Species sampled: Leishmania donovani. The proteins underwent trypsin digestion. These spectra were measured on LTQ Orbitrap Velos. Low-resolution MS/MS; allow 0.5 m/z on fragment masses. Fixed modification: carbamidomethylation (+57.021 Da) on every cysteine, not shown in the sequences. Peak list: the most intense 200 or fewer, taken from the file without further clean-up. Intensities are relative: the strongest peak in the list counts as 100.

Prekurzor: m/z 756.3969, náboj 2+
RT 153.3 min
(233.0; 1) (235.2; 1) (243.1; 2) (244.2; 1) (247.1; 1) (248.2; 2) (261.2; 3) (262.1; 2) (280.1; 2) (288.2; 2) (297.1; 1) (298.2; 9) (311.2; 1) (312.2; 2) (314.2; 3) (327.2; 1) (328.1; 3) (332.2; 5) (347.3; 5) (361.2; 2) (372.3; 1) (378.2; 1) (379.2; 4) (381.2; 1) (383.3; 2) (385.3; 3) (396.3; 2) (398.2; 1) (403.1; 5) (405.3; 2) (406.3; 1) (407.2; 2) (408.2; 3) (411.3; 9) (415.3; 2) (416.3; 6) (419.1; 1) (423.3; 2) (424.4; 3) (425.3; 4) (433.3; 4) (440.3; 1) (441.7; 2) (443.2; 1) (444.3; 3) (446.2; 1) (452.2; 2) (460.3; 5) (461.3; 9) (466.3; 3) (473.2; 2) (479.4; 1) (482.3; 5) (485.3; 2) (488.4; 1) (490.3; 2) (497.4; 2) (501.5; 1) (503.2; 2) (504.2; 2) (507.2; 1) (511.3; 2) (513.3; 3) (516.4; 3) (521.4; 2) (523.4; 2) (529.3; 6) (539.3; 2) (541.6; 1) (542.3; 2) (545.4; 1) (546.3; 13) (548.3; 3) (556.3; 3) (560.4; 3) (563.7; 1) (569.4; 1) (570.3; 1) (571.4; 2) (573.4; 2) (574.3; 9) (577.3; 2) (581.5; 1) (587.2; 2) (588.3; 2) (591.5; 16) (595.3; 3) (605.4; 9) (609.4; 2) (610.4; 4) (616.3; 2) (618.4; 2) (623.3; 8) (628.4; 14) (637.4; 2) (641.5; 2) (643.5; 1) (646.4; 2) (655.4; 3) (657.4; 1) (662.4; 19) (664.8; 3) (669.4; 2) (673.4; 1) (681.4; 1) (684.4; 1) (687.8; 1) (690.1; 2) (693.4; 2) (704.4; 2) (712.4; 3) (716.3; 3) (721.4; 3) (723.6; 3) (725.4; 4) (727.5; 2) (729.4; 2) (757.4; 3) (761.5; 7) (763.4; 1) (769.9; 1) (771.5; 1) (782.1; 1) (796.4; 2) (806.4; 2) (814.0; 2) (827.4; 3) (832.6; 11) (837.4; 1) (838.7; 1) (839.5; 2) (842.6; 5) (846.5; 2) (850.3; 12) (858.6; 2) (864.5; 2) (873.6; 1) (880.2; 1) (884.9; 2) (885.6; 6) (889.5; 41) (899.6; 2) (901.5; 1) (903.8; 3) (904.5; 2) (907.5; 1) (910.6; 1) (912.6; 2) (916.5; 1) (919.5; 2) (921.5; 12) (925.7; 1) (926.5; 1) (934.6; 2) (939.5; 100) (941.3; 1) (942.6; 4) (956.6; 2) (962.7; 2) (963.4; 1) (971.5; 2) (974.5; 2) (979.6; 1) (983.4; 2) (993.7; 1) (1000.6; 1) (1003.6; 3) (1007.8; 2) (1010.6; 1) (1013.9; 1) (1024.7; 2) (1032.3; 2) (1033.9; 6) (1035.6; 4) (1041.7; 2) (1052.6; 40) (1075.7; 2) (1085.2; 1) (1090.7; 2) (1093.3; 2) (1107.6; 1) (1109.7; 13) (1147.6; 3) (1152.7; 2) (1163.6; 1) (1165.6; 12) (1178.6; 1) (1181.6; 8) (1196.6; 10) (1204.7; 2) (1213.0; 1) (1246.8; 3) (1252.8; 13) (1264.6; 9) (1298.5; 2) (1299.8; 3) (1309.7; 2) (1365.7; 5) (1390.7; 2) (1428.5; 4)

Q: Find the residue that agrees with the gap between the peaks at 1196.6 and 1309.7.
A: Here the gap is 113.1, a match for leucine or isoleucine (L/I) with its residue mass of 113.1.

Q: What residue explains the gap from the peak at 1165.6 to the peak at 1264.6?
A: For a gap of 99.0, the match is valine (V), with residue mass 99.1.

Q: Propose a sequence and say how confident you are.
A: {"DSLSGYGAVAMIVTK": "confident, 99%"}

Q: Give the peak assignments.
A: 248.2: y_2 | 298.2: b_3-H2O | 347.3: y_3 | 385.3: b_4-H2O | 546.3: y_11-H2O^2 | 574.3: y_5-NH3 | 591.5: y_5 | 595.3: a_6 | 605.4: b_6-H2O | 623.3: b_6 | 655.4: y_13^2 | 662.4: y_6 | 761.5: y_7 | 832.6: y_8 | 850.3: b_9 | 889.5: y_9 | 921.5: b_10 | 1035.6: y_10-NH3 | 1052.6: y_10 | 1109.7: y_11 | 1147.6: b_12-H2O | 1165.6: b_12 | 1196.6: y_12 | 1264.6: b_13 | 1309.7: y_13 | 1365.7: b_14